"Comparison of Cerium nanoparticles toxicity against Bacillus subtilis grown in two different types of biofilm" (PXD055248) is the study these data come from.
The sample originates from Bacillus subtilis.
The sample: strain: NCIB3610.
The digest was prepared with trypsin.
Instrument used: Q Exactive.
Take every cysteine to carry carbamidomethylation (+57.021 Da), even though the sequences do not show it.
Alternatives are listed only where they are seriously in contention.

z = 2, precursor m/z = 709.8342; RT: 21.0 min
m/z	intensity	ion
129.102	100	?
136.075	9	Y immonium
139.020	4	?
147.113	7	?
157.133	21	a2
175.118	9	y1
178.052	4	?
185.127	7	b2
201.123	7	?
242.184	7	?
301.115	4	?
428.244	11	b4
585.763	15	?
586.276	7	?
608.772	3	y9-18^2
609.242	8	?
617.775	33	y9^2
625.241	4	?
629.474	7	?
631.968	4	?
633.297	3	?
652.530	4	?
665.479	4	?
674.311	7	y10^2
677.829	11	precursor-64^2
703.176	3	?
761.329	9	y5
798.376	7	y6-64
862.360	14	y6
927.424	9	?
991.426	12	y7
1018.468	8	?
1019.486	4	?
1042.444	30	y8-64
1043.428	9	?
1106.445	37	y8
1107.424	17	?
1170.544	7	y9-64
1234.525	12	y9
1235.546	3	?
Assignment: ALKDETFEM[Oxidation]YR [0.99]
Modifications: oxidation on M9
Calculated mass: 1417.6548 Da
Cleavages seen: 7 of 10
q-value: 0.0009
Protein: Cell wall-associated protease (wprA, P54423)
Protein's organism: Bacillus subtilis
Measured neutral mass: 1417.654 Da
Residues the ladder does not order: F7-Y10